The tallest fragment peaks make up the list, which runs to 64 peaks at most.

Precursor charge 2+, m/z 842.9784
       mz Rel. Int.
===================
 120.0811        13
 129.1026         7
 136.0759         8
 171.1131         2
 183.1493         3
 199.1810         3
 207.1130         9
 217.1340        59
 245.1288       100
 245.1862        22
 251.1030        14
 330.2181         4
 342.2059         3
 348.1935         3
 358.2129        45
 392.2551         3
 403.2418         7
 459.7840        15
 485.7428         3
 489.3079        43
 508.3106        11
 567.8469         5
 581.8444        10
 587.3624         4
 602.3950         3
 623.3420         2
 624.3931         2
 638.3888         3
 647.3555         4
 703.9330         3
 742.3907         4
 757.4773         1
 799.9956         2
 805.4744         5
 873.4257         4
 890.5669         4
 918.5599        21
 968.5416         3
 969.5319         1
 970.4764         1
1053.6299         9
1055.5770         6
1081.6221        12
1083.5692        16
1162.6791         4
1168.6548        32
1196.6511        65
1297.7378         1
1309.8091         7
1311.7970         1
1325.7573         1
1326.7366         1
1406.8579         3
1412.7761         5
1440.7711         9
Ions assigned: y2 245.1862 | y3 392.2551 | y4 489.3079 | y5 602.3950 | y11 1309.8091 | y12 1406.8579 | y12++ 703.9330 | b6 742.3907 | b7 873.4257 | b8 970.4764 | b8++ 485.7428 | b9 1083.5692 | b10 1196.6511 | b11++ 647.3555 | b12 1440.7711 | a2 251.1030 | a9 1055.5770 | a10 1168.6548 | a12 1412.7761 | int. IPF 358.2129 | imm F 120.0811 | imm Y 136.0759
Peptide: DYPPLRMPIIPFLL
Conf.: 99%
Mods: none
Precursor mass error: +0.0 ppm
Backbone bonds with an ion: 9 of 13
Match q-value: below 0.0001
Neutral mass: 1683.942 Da

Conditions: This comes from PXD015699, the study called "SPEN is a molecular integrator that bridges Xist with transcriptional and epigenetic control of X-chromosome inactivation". Organism(s): Mus musculus. Sample conditions: material: nuclear extract; extract: GFP-trap immunoprecipitate. The protein sample was treated with trypsin for digestion. Run on Q Exactive HF-X, fragmented with HCD.